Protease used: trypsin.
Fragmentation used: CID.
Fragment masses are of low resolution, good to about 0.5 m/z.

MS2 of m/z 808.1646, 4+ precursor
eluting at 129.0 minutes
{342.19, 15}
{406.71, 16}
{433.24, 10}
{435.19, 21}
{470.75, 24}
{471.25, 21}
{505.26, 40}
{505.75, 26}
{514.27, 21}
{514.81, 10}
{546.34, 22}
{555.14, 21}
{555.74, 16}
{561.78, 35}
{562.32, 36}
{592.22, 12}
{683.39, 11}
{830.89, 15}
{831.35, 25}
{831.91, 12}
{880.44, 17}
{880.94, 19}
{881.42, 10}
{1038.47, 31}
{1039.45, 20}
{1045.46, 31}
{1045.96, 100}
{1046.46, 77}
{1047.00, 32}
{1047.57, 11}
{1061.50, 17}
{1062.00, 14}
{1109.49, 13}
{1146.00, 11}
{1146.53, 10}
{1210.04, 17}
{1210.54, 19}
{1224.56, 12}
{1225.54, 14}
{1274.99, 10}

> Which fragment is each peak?
1045.96	y17^2
1038.47	y8
831.35	b12^2
470.75	b6^2
546.34	b2
514.27	b7^2
435.19	b5^2
1039.45	y8 iso1
880.94	b13^2
1061.50	b16^2
1210.04	y21^2
406.71	b4^2
342.19	b3^2
1109.49	y9
1224.56	y10
592.22	y4
1146.00	y19^2
683.39	b3
433.24	b1

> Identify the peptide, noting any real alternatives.
[TMTpro]-QIHEGASLPFFEVFVDAPLHVC[Carbamidomethyl]EQR - 99%

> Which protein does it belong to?
Bifunctional 3'-phosphoadenosine 5'-phosphosulfate synthase 1 (PAPSS1, O43252), residues 144 to 168.

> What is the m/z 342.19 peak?
m/z: 342.19 | Ion: b3^2 | Description: the first 3 residues (QIH), charge 2+